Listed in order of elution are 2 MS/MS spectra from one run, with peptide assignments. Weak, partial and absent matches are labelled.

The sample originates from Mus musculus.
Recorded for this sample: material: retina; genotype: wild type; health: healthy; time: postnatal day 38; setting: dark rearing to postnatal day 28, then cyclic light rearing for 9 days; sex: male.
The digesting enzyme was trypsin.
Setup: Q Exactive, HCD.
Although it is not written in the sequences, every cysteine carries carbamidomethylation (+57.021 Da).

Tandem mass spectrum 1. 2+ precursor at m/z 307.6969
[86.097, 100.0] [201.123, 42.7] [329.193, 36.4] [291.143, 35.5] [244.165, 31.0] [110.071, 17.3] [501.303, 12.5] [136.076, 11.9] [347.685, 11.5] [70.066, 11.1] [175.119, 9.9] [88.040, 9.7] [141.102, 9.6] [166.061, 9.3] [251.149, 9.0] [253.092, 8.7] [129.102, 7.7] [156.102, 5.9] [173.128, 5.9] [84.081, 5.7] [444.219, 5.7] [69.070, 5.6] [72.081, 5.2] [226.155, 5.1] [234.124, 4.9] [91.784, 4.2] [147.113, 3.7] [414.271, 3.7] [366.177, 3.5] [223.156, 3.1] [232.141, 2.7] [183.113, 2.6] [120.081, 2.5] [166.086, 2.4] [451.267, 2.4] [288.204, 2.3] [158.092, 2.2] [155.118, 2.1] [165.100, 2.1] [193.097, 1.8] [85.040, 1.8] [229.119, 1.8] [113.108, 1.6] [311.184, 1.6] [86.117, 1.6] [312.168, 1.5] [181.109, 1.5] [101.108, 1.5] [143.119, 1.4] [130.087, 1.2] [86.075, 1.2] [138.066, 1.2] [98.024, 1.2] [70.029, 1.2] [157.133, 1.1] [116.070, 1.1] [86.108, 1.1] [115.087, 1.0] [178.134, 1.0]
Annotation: none
Candidates: unidentified

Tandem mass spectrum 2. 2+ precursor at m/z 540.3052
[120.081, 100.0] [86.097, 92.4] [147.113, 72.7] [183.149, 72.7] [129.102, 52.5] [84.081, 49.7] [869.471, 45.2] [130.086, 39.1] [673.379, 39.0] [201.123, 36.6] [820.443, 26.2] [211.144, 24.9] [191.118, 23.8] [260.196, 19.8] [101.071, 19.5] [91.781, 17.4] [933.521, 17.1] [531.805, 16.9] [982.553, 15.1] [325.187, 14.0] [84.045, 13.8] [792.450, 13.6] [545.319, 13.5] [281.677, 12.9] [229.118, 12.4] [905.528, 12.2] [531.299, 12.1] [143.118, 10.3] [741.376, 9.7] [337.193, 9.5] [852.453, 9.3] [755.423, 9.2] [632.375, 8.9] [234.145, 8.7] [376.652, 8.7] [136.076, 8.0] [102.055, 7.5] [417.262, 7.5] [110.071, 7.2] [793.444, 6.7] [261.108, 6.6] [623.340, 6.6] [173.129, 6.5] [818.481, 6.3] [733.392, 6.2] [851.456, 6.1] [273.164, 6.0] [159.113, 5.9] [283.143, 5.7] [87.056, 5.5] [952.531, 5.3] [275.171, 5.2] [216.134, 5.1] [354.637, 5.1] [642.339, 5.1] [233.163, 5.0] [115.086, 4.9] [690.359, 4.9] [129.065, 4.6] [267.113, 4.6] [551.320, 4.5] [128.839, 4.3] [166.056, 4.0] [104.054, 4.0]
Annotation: none
Candidates: none found